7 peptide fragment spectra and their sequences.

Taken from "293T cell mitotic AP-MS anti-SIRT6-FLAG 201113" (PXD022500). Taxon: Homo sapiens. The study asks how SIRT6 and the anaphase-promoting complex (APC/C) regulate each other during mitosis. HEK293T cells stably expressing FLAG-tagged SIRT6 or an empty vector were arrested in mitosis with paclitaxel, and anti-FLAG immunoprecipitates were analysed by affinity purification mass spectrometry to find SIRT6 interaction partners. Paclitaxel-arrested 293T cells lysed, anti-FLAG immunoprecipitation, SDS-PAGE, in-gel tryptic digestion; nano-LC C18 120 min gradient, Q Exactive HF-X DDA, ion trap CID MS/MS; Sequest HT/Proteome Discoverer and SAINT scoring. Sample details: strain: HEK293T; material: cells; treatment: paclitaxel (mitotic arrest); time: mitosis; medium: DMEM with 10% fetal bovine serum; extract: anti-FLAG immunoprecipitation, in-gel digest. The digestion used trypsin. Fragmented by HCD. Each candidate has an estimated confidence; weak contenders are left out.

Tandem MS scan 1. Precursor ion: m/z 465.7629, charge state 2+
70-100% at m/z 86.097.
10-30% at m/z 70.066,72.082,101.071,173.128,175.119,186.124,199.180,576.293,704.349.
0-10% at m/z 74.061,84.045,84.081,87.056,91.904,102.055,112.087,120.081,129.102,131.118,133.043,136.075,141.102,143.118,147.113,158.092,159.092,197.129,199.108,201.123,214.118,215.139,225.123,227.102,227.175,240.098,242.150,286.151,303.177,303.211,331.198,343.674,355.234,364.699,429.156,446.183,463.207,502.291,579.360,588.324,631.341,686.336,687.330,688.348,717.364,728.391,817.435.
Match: LLQLC(+57.02)QR
Probability: 98%
Peaks accounted for:
  86.10 imm. L/I
  199.18 a2
  704.35 y5
  576.29 y4
  101.07 imm. Q
  175.12 y1
  84.05 imm. Q-NH3
  463.21 y3
  227.18 b2
  242.15 int. LQ
  687.33 y5-NH3
  133.04 imm. C(cam)
  303.18 y2
  817.44 y6
  355.23 b3
  286.15 y2-NH3
  158.09 y1-NH3
  446.18 y3-NH3
  112.09 imm. R-NH3

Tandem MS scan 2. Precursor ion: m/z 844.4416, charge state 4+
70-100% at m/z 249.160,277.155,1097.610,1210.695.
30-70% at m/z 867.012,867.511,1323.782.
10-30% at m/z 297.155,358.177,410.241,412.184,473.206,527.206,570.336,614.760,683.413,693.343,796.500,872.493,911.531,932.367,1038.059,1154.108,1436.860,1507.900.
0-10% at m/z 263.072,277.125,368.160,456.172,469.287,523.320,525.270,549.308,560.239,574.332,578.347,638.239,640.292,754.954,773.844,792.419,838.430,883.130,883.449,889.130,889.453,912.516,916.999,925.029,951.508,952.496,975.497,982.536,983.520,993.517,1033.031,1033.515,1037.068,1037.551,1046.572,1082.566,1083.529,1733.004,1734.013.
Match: YLVTFSPLM(+15.99)DTQDDPQAIIIWDILTGHKK
Probability: 90%
Peaks accounted for:
  249.16 a2
  277.16 b2
  1210.70 y10
  1097.61 y9
  1323.78 y11
  867.51 y15 2+ iso1
  867.01 y15 2+
  911.53 y8
  297.16 int. PQA
  570.34 y5
  1436.86 y12
  796.50 y7
  1507.90 y13
  1038.06 y18-NH3 2+ iso1
  410.24 int. PQAI
  683.41 y6
  412.18 int. DPQA
  1154.11 y20 2+
  358.18 int. PLM(+15.99)
  473.21 int. PLM(+15.99)D
  469.29 y4
  1734.01 y15 iso1
  523.32 int. PQAII
  1037.07 y18-H2O 2+
  1037.55 y18-NH3 2+
  263.07 int. M(+15.99)D
  1733.00 y15
  578.35 y15 3+
  456.17 int. QDDP
  549.31 y9 2+

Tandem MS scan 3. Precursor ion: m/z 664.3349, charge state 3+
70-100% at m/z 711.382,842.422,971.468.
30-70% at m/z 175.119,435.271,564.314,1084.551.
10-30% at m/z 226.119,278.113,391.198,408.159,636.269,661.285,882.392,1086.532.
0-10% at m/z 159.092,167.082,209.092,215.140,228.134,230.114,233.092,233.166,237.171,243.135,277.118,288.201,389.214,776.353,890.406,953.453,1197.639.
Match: YNLMNSAIIEMFEFIR
Probability: 99%
Peaks accounted for:
  971.47 y7
  842.42 y6
  711.38 y5
  1084.55 y8
  564.31 y4
  175.12 y1
  435.27 y3
  278.11 b2
  391.20 b3
  408.16 int. EMF
  1197.64 y9
  890.41 b8-NH3
  953.45 y7-H2O
  215.14 int. IE-CO
  277.12 int. FE
  288.20 y2
  243.14 int. IE
  228.13 int. NL

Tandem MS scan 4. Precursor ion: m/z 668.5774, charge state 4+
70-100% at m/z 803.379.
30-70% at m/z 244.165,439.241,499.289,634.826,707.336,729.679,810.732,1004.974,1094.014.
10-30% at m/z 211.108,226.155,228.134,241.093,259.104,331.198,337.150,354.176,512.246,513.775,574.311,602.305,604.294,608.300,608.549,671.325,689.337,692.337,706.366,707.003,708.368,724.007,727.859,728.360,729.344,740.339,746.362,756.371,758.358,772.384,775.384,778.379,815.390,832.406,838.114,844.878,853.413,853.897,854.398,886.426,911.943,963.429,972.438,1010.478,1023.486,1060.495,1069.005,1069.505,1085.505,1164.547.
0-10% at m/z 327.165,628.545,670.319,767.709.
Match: INGSIPAGPKQEPC(+57.02)AQHNGSEPASPK
Probability: 90%
Peaks accounted for:
  729.68 y21 3+
  244.17 y2
  1094.01 y21 2+
  499.29 y5
  886.43 y9
  241.09 int. NGS-H2O
  772.38 y8
  740.34 y14 2+
  815.39 y24 3+
  1023.49 y10
  226.16 y2-H2O
  512.25 y10 2+
  354.18 b4-H2O
  228.13 b2
  331.20 y3
  259.10 int. NGS
  1085.51 y21-NH3 2+
  853.41 y25 3+
  211.11 b2-NH3

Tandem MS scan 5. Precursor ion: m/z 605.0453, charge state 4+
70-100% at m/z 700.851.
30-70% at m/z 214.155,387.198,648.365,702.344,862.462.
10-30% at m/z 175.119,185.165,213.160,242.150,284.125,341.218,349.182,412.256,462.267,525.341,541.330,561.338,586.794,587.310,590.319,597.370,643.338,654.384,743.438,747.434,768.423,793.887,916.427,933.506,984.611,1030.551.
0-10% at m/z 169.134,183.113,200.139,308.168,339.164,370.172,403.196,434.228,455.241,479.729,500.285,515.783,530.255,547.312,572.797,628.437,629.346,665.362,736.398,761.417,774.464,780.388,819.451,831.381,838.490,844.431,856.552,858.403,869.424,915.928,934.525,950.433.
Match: AC(+57.02)RGELRDTILDWEDSLPDR
Probability: 99%
Peaks accounted for:
  700.85 b12 2+
  702.34 y6
  387.20 y3
  587.31 y5
  175.12 y1
  793.89 b13 2+
  916.43 b15 2+ iso1
  586.79 b10 2+
  643.34 b11 2+
  500.29 y4
  370.17 b3-H2O
  831.38 y7
  950.43 b16-H2O 2+
  479.73 b8 2+
  915.93 b15 2+
  530.26 b9 2+
  858.40 b14 2+

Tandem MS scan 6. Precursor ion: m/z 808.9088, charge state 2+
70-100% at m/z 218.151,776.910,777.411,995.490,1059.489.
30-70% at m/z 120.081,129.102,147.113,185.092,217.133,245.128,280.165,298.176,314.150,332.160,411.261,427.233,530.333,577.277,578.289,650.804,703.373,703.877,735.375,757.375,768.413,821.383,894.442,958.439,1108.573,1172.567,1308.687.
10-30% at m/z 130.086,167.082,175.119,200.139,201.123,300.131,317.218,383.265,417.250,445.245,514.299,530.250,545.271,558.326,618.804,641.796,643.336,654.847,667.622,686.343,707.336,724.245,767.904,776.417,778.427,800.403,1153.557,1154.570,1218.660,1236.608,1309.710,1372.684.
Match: FPSLLTHNENM(+15.99)VAK
Probability: 99%
Peaks accounted for:
  777.41 prec-CH4SO 2+ iso1
  995.49 y9-CH4SO
  1059.49 y9
  218.15 y2
  776.91 prec-CH4SO 2+
  894.44 y8-CH4SO
  298.18 int. PSL
  217.13 a2
  577.28 b10 2+
  958.44 y8
  129.10 y1-H2O
  332.16 b3
  314.15 b3-H2O
  245.13 b2
  120.08 imm. F
  1108.57 y10-CH4SO
  280.17 int. PSL-H2O
  735.38 y13 2+
  703.88 y13-CH4SO 2+ iso1
  147.11 y1
  650.80 b11 2+
  821.38 y7
  703.37 y13-CH4SO 2+
  578.29 y5
  411.26 int. PSLL
  530.33 a5
  1308.69 y12-CH4SO
  427.23 b4-H2O
  1172.57 y10
  185.09 int. PS
  417.25 a4
  130.09 y1-NH3
  317.22 y3
  445.25 b4
  643.34 y11 2+
  1372.68 y12
  1154.57 y10-H2O
  800.40 prec-NH3 2+
  778.43 b7-H2O
  1236.61 b11-CH4SO
  514.30 y5-CH4SO
  200.14 y2-H2O
  1153.56 b10
  201.12 y2-NH3
  707.34 y6
  530.25 y9 2+
  558.33 b5
  167.08 int. PS-H2O
  641.80 b11-H2O 2+

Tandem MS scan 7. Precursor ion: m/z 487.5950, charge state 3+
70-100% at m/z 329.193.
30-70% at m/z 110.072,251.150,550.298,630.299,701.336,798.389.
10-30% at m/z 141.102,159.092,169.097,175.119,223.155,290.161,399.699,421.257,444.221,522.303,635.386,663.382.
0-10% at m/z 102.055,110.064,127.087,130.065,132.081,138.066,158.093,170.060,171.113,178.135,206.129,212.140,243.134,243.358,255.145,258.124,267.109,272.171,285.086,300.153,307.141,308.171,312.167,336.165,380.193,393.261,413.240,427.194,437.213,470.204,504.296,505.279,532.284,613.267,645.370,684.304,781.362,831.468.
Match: HLGLEIPAWDGPR
Probability: 99%
Peaks accounted for:
  329.19 y3
  550.30 b5
  798.39 y7
  251.15 b2
  701.34 y6
  630.30 y5
  110.07 imm. H
  141.10 int. PA-CO
  663.38 b6
  159.09 imm. W
  223.16 a2
  421.26 b4
  444.22 y4
  169.10 int. PA
  399.70 y7 2+
  522.30 a5
  175.12 y1
  635.39 a6
  290.16 b3-H2O
  308.17 b3
  312.17 y3-NH3
  393.26 a4
  255.15 y2-NH3
  102.06 imm. E
  532.28 b5-H2O
  413.24 int. LGLE
  307.14 y5-NH3 2+
  470.20 int. PAWD
  171.11 int. LG
  427.19 y4-NH3
  613.27 y5-NH3
  781.36 y7-NH3
  831.47 b8
  684.30 y6-NH3
  645.37 b6-H2O
  300.15 int. GLE
  158.09 y1-NH3
  243.13 int. LE
  272.17 y2
  258.12 int. AW